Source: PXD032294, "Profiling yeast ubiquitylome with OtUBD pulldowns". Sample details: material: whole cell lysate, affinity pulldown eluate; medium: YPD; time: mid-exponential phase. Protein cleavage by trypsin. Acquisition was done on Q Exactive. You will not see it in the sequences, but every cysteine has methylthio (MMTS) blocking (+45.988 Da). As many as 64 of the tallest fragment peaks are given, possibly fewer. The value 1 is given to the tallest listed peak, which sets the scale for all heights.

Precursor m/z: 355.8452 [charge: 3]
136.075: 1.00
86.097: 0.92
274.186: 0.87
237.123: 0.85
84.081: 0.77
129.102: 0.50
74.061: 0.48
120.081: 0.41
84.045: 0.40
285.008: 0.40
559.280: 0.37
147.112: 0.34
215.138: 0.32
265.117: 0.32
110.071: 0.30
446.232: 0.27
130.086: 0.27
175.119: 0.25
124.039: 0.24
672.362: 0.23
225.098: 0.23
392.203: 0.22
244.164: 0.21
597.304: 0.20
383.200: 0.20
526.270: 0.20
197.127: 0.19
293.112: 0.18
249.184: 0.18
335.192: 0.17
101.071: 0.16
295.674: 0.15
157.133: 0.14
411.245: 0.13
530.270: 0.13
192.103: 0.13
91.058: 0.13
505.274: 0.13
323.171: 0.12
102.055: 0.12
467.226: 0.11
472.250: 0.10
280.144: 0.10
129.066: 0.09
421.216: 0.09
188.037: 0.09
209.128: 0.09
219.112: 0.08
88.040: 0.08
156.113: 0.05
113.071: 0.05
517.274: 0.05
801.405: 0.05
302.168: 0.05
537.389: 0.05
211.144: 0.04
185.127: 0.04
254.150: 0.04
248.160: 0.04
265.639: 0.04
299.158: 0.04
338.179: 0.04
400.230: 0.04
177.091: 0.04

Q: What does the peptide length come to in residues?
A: Residues: 9.

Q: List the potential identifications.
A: TYEISHSTK (99%)

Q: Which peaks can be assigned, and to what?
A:
m/z 147.112: y1
m/z 74.061: y1^2
m/z 248.160: y2
m/z 335.192: y3
m/z 472.250: y4
m/z 559.280: y5
m/z 280.144: y5^2
m/z 672.362: y6
m/z 801.405: y7
m/z 265.117: b2
m/z 129.102: y1-H2O
m/z 130.086: y1-NH3
m/z 392.203: y7-H2O^2
m/z 237.123: a2
m/z 225.098: int. SH
m/z 293.112: int. YE
m/z 338.179: int. ISH
m/z 467.226: int. EISH
m/z 84.045: immonium E-H2O
m/z 84.081: immonium K-NH3
m/z 86.097: immonium L/I
m/z 102.055: immonium E
m/z 110.071: immonium H
m/z 136.075: immonium Y

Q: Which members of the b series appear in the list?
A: b2.

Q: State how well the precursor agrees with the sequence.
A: Theory gives m/z 355.8452; the error is then -0.1 ppm.

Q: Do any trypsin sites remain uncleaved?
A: It has none.